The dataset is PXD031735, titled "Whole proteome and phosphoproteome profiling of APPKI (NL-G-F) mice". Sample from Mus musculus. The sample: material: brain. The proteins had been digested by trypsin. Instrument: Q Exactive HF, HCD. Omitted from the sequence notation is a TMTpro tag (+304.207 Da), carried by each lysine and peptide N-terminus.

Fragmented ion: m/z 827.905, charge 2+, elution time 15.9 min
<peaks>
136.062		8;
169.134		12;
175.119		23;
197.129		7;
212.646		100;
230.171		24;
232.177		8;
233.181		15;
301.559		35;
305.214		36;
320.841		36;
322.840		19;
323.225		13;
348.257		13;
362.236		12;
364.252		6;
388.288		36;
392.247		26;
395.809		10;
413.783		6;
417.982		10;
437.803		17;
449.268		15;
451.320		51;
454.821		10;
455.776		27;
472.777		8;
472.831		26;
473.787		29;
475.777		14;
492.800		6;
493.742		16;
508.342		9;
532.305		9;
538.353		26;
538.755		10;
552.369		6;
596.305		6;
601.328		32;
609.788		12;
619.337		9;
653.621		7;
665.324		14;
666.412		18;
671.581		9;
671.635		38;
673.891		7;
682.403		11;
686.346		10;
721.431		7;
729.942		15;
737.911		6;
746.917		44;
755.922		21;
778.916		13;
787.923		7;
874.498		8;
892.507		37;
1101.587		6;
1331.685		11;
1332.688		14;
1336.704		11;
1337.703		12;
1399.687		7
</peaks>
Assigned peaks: 451.320 y1; 892.507 y5; 305.214 intact tag; 392.247 b1; 538.353 y2; 666.412 y3; 449.268 b2; 665.324 b4-H3PO4; 778.916 prec-H3PO4++; 532.305 b3-CH4SO; 874.498 y5-H2O; 596.305 b3; 364.252 a1
First choice: SGM[Oxidation]S[Phospho]PEQSK
Confidence: secure, 99%
Modified residues: oxidation on M3 and phosphorylation on S4
Molecular formula: C53[13C]14H114N13[15N]4O26PS
Monoisotopic mass: 1653.7930 Da
Bond coverage: 7 of 8
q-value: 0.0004
Organism: Mus musculus
Observed mass: 1653.795 Da
Residues the ladder does not order: P5-E6